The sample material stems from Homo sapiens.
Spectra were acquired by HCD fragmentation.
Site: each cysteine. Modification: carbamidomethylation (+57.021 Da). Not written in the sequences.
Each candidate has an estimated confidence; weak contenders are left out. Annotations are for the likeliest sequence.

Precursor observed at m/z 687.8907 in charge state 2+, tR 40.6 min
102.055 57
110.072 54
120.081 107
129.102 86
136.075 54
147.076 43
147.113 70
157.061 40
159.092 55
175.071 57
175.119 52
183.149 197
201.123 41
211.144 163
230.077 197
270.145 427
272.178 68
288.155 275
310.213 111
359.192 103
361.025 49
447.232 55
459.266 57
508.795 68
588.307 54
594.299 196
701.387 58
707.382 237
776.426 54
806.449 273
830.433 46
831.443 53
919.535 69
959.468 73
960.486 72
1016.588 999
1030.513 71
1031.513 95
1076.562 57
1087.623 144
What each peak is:
175.119  y1 +R
447.232  y4 +ASN
594.299  y5 +F
707.382  y6 +I
806.449  y7 +V
919.535  y8 +I
1016.588  y9 +P
508.795  y9 2+
1087.623  y10 +A
175.071  b2 +SS
288.155  b3 +I
359.192  b4 +A
157.061  b2-H2O
270.145  b3-H2O
147.076  a2
183.149  PI-CO internal
201.123  SI internal
211.144  PI internal
310.213  PIV internal
120.081  immonium F
Proposed peptide: SSIAPIVIFASNR
Confidence: 99%
Mods: none; Chemical formula: C62H103N17O18; Theoretical neutral mass: 1373.7667 Da; Precursor error: +0.1 ppm; Intensity explained: 73%; Bond coverage: 9 of 12; Protein match: RuvB-like 1 (RUVBL1, Q9Y265); Location: 321-333; Taxon: Homo sapiens; Precursor neutral mass: 1373.767 Da; Order not shown by the fragments: A10-N12